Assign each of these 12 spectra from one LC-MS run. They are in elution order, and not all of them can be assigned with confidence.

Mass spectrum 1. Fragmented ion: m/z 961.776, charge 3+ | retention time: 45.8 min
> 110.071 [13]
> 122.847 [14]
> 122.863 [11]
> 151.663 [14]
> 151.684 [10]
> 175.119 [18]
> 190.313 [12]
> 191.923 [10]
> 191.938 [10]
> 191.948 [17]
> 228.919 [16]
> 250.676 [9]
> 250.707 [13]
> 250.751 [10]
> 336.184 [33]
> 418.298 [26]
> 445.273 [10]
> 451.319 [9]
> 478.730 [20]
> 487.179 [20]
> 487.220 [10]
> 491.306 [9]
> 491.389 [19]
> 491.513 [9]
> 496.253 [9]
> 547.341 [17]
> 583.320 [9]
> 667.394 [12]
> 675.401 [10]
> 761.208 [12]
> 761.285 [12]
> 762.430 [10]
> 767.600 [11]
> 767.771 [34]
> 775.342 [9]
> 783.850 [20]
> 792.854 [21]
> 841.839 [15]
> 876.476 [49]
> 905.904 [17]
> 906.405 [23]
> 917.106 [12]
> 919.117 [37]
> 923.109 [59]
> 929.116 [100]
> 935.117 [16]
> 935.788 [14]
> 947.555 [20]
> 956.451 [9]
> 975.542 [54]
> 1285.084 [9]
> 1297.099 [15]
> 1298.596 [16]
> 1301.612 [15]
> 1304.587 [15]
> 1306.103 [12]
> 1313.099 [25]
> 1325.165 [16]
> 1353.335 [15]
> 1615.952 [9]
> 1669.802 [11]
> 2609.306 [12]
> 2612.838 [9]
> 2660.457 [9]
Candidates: {"[+304.2071]-LEQSNVPEGPGSGTGDESS[+79.9663]GPRGER": "possible", "[+304.2071]-LEQSNVPEGPGSGTGDES[+79.9663]SGPRGER": "unlikely", "[+304.2071]-LEQSNVPEGPGS[+79.9663]GTGDESSGPRGER": "unlikely"}
What each peak is, assuming the first: 175.12 y1; 336.18 y6^2+; 841.84 y17^2+; 418.30 b1; 547.34 b2; 675.40 b3; 762.43 b4; 876.48 b5; 975.54 b6; 956.45 y9-H3PO4; 478.73 y9-H3PO4^2+; 792.85 y17-H3PO4^2+; 905.90 y19-H3PO4^2+; 1306.10 b24-H3PO4^2+; 947.56 a6; 929.12 precursor-H3PO4^3+; 906.41 y19-H3PO4^2+ isotope

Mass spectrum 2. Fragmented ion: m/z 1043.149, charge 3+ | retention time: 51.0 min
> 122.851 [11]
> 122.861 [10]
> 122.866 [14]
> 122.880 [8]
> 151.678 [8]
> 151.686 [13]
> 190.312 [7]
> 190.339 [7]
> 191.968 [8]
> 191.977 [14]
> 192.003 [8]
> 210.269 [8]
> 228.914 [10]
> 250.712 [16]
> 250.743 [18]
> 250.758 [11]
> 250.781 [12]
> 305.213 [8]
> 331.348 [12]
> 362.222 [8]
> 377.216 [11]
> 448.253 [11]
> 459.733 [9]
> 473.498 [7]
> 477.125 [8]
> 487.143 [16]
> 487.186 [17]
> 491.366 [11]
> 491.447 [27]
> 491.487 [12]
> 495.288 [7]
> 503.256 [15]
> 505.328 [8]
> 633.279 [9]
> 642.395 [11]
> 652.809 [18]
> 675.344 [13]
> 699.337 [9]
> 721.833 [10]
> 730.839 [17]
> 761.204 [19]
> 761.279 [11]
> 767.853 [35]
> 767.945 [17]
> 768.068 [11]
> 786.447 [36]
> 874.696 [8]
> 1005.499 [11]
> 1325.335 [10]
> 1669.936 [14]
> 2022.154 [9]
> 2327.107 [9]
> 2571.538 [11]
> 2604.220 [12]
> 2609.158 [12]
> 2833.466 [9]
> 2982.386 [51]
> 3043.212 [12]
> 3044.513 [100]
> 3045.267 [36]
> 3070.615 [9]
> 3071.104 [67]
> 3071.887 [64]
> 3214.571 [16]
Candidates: {"[+304.2071]-SLHEM[+15.9949]SPSDSS[+79.9663]PSPQDATSPQLATTR": "possible", "[+304.2071]-SLHEM[+15.9949]SPSDS[+79.9663]SPSPQDATSPQLATTR": "unlikely", "[+304.2071]-SLHEM[+15.9949]SPSDSSPSPQDATS[+79.9663]PQLATTR": "unlikely"}
What each peak is, assuming the first: 377.22 y3; 448.25 y4; 786.45 y7; 505.33 b2; 642.40 b3; 459.73 b5^2+; 1005.50 b6; 503.26 b6^2+; 652.81 b9^2+; 730.84 b11-H3PO4^2+; 305.21 whole tag

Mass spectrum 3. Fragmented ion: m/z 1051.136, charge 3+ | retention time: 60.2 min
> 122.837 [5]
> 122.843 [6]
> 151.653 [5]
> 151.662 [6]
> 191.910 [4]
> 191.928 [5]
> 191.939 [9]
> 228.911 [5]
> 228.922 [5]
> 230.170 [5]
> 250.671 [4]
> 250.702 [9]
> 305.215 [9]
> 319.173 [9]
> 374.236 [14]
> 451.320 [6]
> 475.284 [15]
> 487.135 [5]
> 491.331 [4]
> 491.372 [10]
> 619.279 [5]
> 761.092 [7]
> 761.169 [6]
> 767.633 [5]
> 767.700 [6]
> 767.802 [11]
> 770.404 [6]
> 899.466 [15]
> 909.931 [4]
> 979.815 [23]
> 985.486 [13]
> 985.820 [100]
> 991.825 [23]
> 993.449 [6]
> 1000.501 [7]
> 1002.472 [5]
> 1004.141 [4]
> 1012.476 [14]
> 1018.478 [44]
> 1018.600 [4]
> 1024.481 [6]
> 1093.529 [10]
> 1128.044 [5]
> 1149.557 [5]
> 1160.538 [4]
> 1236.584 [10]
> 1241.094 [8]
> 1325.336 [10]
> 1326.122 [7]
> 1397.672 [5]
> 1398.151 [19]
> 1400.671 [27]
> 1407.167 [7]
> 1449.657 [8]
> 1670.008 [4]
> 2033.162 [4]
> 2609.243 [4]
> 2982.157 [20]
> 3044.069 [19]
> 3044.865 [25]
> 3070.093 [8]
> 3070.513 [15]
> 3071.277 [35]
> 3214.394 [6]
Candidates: {"[+304.2071]-S[+79.9663]TPES[+79.9663]GESDK[+304.2071]ESVGSSSLGNEGSR": "possible", "[+304.2071]-ST[+79.9663]PES[+79.9663]GESDK[+304.2071]ESVGSSSLGNEGSR": "possible"}
What each peak is, assuming the first: 319.17 y3; 619.28 y6; 993.45 y10; 1149.56 y12; 1236.58 y13; 899.47 y15^2+; 1000.50 y17^2+; 1093.53 y19^2+; 1128.04 y20-H3PO4^2+; 1241.09 y22-H3PO4^2+; 475.28 b2-H3PO4; 1002.47 b13-H3PO4^2+; 1018.48 precursor-H3PO4^3+; 305.22 whole tag

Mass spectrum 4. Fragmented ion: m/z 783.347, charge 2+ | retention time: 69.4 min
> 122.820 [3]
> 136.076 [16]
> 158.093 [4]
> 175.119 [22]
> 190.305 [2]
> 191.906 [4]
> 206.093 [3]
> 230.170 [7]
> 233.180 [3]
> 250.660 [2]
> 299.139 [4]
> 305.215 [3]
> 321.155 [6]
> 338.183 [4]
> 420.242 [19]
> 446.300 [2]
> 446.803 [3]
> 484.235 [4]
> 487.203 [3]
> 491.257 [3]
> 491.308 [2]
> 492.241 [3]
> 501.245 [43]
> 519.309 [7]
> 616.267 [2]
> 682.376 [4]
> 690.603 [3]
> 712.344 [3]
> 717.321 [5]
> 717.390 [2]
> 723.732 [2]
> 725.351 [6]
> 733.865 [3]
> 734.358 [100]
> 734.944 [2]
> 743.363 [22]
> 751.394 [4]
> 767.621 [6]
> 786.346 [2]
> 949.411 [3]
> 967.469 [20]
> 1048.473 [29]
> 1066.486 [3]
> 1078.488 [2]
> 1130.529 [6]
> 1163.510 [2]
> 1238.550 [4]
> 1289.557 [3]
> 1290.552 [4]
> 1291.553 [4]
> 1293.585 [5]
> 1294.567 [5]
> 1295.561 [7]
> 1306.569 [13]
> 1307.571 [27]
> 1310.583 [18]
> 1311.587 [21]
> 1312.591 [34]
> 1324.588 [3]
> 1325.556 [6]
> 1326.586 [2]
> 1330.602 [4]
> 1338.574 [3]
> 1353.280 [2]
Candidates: {"[+304.2071]-DVYS[+79.9663]TDYYR": "confident"}
Molecular formula: C61[13C]7H98N13[15N]2O25P
What each peak is: 175.12 y1; 338.18 y2; 501.25 y3; 616.27 y4; 717.32 y5; 420.24 b1; 519.31 b2; 682.38 b3; 158.09 y1-NH3; 321.16 y2-NH3; 786.35 y6-H3PO4; 949.41 y7-H3PO4; 1048.47 y8-H3PO4; 751.39 b4-H3PO4; 967.47 b6-H3PO4; 1130.53 b7-H3PO4; 1293.59 b8-H3PO4; 734.36 precursor-H3PO4^2+; 136.08 immonium Y; 305.22 whole tag

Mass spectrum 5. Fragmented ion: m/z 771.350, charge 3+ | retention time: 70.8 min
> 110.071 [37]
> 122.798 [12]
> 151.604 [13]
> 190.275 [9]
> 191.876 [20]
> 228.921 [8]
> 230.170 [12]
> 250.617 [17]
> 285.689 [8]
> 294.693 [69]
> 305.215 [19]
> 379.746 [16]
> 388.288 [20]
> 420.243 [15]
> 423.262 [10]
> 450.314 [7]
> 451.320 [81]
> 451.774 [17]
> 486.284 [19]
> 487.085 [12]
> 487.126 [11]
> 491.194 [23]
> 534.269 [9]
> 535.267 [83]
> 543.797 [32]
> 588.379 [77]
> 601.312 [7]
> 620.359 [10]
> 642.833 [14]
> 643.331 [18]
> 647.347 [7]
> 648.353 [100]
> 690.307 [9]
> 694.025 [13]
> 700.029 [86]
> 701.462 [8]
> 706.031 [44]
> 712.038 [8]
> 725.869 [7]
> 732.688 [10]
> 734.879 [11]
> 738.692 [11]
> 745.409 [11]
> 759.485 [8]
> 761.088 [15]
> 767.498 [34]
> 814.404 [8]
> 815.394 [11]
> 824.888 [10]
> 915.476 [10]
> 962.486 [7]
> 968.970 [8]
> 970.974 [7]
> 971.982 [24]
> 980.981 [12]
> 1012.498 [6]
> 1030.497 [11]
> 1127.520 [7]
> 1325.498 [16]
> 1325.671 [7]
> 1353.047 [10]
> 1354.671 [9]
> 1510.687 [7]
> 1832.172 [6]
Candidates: {"[+304.2071]-DDLPS[+79.9663]TDDS[+79.9663]GSGLHK[+304.2071]": "possible", "[+304.2071]-DDLPST[+79.9663]DDS[+79.9663]GSGLHK[+304.2071]": "possible"}
What each peak is, assuming the first: 451.32 y1; 588.38 y2; 294.69 y2^2+; 701.46 y3; 379.75 y4^2+; 423.26 y5^2+; 451.77 y6^2+; 420.24 b1; 535.27 b2; 648.35 b3; 745.41 b4; 486.28 y7-H3PO4^2+; 543.80 y8-H3PO4^2+; 601.31 y9-H3PO4^2+; 915.48 b6-H3PO4; 1030.50 b7-H3PO4; 620.36 a3; 738.69 precursor-H3PO4^3+; 110.07 immonium H; 305.22 whole tag

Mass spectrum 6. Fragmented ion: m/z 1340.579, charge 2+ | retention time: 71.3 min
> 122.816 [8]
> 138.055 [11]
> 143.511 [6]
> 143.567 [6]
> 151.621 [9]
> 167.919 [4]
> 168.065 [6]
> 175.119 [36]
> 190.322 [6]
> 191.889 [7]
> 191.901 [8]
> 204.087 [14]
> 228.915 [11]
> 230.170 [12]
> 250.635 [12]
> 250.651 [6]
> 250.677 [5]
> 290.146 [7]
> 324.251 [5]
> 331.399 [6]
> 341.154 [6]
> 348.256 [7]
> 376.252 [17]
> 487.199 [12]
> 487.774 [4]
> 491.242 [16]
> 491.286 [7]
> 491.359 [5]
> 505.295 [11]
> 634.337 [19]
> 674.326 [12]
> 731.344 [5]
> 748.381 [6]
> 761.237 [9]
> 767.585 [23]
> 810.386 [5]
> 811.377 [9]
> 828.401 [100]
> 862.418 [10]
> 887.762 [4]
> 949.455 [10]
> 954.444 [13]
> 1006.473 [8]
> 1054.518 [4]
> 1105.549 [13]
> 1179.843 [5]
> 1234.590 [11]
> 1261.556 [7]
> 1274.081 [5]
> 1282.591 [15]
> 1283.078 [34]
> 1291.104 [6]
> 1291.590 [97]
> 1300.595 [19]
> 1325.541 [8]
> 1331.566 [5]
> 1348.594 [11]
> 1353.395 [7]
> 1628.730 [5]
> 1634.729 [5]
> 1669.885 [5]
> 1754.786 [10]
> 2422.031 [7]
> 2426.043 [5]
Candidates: {"[+304.2071]-AEENNSGVESSGYGS[+79.9663]PGPTWDR": "confident"}
Molecular formula: C103[13C]7H164N29[15N]2O45P
What each peak is: 175.12 y1; 290.15 y2; 674.33 y5; 731.34 y6; 828.40 y7; 376.25 b1; 505.30 b2; 634.34 b3; 748.38 b4; 862.42 b5; 949.46 b6; 1006.47 b7; 1105.55 b8; 1234.59 b9; 1628.73 b13; 810.39 y7-H2O; 811.38 y7-NH3; 954.44 y9-H3PO4; 1261.56 y12-H3PO4; 1348.59 y13-H3PO4; 1754.79 b15-H3PO4; 348.26 a1; 1291.59 precursor-H3PO4^2+; 1331.57 precursor-H2O^2+

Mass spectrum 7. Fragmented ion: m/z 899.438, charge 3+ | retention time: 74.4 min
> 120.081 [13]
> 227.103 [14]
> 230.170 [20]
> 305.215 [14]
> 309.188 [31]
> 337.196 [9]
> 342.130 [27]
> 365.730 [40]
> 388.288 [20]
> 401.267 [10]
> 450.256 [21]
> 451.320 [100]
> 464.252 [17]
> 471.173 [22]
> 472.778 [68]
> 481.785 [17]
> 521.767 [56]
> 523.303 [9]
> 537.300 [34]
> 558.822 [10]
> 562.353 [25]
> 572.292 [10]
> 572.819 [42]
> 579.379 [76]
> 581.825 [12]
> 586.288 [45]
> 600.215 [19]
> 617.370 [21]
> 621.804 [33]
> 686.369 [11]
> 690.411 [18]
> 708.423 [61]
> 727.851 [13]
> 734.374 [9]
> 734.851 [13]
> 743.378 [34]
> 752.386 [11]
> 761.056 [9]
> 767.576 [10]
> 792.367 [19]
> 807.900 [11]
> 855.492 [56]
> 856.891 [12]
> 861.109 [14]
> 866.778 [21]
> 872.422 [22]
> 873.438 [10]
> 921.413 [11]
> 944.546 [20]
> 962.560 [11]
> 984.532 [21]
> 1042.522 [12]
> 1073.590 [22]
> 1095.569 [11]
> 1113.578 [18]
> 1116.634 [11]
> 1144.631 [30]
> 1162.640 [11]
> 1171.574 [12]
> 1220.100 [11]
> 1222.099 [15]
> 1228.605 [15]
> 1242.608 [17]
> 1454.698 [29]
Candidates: {"[+304.2071]-RSS[+79.9663]LVDEAPEDEEFEQK[+304.2071]": "likely", "[+304.2071]-RS[+79.9663]SLVDEAPEDEEFEQK[+304.2071]": "unlikely"}
What each peak is, assuming the first: 451.32 y1; 579.38 y2; 708.42 y3; 855.49 y4; 984.53 y5; 1113.58 y6; 1228.61 y7; 1454.70 y9; 727.85 y9^2+; 464.25 b5^2+; 1042.52 b6; 521.77 b6^2+; 1171.57 b7; 586.29 b7^2+; 1242.61 b8; 621.80 b8^2+; 734.85 b10^2+; 792.37 b11^2+; 856.89 b12^2+; 921.41 b13^2+; 562.35 y2-NH3; 690.41 y3-H2O; 1095.57 y6-H2O; 617.37 b3-H3PO4; 309.19 b3-H3PO4^2+; 365.73 b4-H3PO4^2+; 944.55 b6-H3PO4; 472.78 b6-H3PO4^2+; 1073.59 b7-H3PO4; 537.30 b7-H3PO4^2+; 1144.63 b8-H3PO4; 572.82 b8-H3PO4^2+; 743.38 b11-H3PO4^2+; 807.90 b12-H3PO4^2+; 872.42 b13-H3PO4^2+; 866.78 precursor-H3PO4^3+; 227.10 int(PE); 342.13 int(PED); 471.17 int(PEDE); 600.22 int(PEDEE); 120.08 immonium F; 305.22 whole tag

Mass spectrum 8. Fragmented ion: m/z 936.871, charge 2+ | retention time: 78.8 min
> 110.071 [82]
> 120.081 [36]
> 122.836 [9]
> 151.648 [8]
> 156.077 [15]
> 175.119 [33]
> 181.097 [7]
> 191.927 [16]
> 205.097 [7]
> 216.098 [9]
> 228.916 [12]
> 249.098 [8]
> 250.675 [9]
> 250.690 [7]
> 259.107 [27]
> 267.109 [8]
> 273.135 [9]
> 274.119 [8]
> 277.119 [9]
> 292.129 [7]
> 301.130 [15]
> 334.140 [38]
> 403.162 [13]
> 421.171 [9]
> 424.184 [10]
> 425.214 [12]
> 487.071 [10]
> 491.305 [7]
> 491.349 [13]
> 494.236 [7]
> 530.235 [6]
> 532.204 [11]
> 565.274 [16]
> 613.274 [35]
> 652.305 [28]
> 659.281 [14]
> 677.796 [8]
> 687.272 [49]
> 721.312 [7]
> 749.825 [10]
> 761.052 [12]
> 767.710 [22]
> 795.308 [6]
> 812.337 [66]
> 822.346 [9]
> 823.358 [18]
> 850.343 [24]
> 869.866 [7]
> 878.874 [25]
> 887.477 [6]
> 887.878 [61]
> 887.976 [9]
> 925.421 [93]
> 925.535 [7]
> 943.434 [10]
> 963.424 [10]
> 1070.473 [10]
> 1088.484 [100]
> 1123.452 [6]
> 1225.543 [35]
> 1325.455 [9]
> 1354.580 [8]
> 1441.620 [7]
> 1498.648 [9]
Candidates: {"[+42.0106]-SFGSEHYLC[+57.0215]SAS[+79.9663]SYR": "probable"}
Molecular formula: C77H110N21O30PS
What each peak is: 175.12 y1; 425.21 y3; 277.12 b2; 334.14 b3; 421.17 b4; 687.27 b6; 850.34 b7; 963.42 b8; 1123.45 b9; 494.24 y4-H3PO4; 565.27 y5-H3PO4; 652.31 y6-H3PO4; 812.34 y7-H3PO4; 925.42 y8-H3PO4; 1088.48 y9-H3PO4; 1225.54 y10-H3PO4; 613.27 y10-H3PO4^2+; 1354.58 y11-H3PO4; 677.80 y11-H3PO4^2+; 1441.62 y12-H3PO4; 721.31 y12-H3PO4^2+; 1498.65 y13-H3PO4; 749.83 y13-H3PO4^2+; 823.36 y14-H3PO4^2+; 259.11 b2-H2O; 403.16 b4-H2O; 532.20 b5-H2O; 659.28 a6; 822.35 a7; 887.88 precursor-H3PO4^2+; 205.10 int(FG); 249.10 int(EH-H2O); 267.11 int(EH); 273.14 int(HY-CO); 274.12 int(FGS-H2O); 292.13 int(FGS); 301.13 int(HY); 110.07 immonium H; 120.08 immonium F

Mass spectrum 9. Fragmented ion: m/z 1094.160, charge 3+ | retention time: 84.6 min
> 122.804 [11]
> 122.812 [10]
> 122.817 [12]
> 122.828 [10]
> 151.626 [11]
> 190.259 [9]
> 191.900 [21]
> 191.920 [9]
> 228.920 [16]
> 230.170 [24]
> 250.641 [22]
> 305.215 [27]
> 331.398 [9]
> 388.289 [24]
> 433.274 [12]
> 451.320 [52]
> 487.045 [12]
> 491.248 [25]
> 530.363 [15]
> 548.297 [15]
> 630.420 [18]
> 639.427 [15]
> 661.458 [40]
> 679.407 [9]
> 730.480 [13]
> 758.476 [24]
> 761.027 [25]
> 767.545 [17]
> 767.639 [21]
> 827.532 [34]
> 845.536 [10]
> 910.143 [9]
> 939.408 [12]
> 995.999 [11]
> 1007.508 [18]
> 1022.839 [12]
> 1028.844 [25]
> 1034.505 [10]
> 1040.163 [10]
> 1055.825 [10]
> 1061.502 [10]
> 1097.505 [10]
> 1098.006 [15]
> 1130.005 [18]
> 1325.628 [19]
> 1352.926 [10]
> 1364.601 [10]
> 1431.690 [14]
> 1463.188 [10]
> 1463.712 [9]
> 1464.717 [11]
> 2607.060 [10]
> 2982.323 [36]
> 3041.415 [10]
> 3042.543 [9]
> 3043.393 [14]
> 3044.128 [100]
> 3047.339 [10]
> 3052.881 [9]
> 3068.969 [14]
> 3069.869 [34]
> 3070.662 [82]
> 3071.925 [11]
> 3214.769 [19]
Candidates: {"[+304.2071]-QDEM[+15.9949]DES[+79.9663]DDDLDDK[+304.2071]PS[+79.9663]PIK[+304.2071]": "probable"}
Molecular formula: C112[13C]21H215N25[15N]6O57P2S
What each peak is: 451.32 y1; 661.46 y3; 679.41 y6^2+; 433.27 b1; 548.30 b2; 939.41 b5; 730.48 y4-H3PO4; 827.53 y5-H3PO4; 630.42 y6-H3PO4^2+; 1098.01 y13-H2O^2+; 1061.50 precursor-H3PO4^3+; 305.22 whole tag

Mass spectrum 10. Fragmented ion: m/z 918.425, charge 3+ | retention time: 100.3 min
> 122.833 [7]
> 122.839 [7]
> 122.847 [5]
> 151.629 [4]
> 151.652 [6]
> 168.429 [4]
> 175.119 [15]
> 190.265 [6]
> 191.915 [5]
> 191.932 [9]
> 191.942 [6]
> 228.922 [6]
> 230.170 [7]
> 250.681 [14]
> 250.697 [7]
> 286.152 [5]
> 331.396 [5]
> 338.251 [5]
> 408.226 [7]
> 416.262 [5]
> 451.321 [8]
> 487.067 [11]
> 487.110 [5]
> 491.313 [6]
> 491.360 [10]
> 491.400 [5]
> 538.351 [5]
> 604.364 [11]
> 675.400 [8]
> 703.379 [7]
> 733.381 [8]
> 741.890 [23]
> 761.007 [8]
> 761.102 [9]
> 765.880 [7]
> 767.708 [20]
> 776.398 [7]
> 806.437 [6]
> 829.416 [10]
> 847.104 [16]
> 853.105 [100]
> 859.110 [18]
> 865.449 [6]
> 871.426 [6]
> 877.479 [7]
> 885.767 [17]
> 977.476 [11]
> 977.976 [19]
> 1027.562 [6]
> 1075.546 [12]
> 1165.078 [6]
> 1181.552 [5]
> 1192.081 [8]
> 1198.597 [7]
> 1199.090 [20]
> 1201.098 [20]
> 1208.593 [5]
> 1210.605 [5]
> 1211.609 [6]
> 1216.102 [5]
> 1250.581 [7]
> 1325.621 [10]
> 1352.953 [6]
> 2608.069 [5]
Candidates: {"[+304.2071]-LADAMAES[+79.9663]PSRDVVGS[+79.9663]GTELQR": "probable"}
Molecular formula: C101[13C]7H184N30[15N]2O45P2S
What each peak is: 175.12 y1; 416.26 y3; 703.38 y6; 604.36 b3; 675.40 b4; 806.44 b5; 877.48 b6; 286.15 y2-NH3; 829.42 y8-H3PO4; 1027.56 y10-H3PO4; 741.89 y14-H3PO4^2+; 1075.55 b8-H3PO4; 765.88 b12-H3PO4^2+; 885.77 precursor-H3PO4^3+

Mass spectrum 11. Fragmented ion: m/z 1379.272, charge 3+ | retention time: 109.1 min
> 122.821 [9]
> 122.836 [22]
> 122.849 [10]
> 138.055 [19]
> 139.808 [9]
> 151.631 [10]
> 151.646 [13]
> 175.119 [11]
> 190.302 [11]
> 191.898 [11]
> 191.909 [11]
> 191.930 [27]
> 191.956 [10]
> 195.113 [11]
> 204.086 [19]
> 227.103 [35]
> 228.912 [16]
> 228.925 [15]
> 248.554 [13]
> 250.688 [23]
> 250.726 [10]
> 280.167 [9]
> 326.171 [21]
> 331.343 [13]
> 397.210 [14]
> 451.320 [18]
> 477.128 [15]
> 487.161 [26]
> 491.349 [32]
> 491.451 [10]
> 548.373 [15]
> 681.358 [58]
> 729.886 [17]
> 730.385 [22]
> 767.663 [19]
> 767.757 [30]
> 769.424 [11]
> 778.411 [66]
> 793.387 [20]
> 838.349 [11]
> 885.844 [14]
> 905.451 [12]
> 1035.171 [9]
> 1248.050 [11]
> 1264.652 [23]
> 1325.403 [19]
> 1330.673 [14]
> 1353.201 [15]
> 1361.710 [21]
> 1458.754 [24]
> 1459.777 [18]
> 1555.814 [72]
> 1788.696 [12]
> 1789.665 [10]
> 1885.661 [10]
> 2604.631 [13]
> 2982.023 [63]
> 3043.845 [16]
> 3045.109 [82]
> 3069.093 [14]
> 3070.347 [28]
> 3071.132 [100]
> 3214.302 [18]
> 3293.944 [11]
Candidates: {"[+304.2071]-DEEC[+57.0215]Y[+79.9663]SESEQEDPEVAVEAPPPPYASTTSSPVVR": "unlikely", "[+304.2071]-DEEC[+57.0215]YS[+79.9663]ESEQEDPEVAVEAPPPPYASTTSSPVVR": "unlikely", "[+304.2071]-DEEC[+57.0215]YSES[+79.9663]EQEDPEVAVEAPPPPYASTTSSPVVR": "unlikely"}
What each peak is, assuming the first: 175.12 y1; 1264.65 y12; 1361.71 y13; 681.36 y13^2+; 1458.75 y14; 729.89 y14^2+; 1555.81 y15; 778.41 y15^2+; 1885.66 b12; 326.17 int(PEV); 397.21 int(PEVA); 730.39 y14^2+ isotope

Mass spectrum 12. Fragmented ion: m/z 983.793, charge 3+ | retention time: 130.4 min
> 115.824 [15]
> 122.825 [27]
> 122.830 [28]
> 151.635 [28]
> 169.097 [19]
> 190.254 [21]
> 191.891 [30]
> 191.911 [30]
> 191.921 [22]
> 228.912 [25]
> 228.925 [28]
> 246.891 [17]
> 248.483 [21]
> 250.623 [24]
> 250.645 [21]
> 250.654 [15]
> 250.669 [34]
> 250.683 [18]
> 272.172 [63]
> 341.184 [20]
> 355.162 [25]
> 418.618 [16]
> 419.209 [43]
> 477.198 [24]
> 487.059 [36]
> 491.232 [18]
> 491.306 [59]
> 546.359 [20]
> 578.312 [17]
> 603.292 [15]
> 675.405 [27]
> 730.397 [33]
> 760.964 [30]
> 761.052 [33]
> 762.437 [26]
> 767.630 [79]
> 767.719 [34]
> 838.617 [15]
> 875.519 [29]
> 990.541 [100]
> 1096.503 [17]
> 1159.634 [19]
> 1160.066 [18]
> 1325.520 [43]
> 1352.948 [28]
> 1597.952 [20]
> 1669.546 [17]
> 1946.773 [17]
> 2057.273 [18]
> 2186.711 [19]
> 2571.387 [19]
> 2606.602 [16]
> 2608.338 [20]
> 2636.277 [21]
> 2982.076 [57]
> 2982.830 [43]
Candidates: {"[+304.2071]-LQESIDPAGEETIS[+79.9663]PTS[+79.9663]PTLM[+15.9949]PR": "possible", "[+304.2071]-LQESIDPAGEETISPT[+79.9663]S[+79.9663]PTLM[+15.9949]PR": "unlikely", "[+304.2071]-LQESIDPAGEETIS[+79.9663]PT[+79.9663]SPTLM[+15.9949]PR": "unlikely", "[+304.2071]-LQESIDPAGEET[+79.9663]IS[+79.9663]PTSPTLM[+15.9949]PR": "unlikely"}
What each peak is, assuming the first: 272.17 y2; 419.21 y3; 730.40 y6; 546.36 b2; 675.41 b3; 762.44 b4; 875.52 b5; 990.54 b6; 355.16 int(PAGE)

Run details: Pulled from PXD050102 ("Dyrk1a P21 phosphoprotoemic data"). organism=Mus musculus. The proteins underwent trypsin digestion. The mass spectrometer used was Orbitrap Fusion, with HCD as the fragmentation method.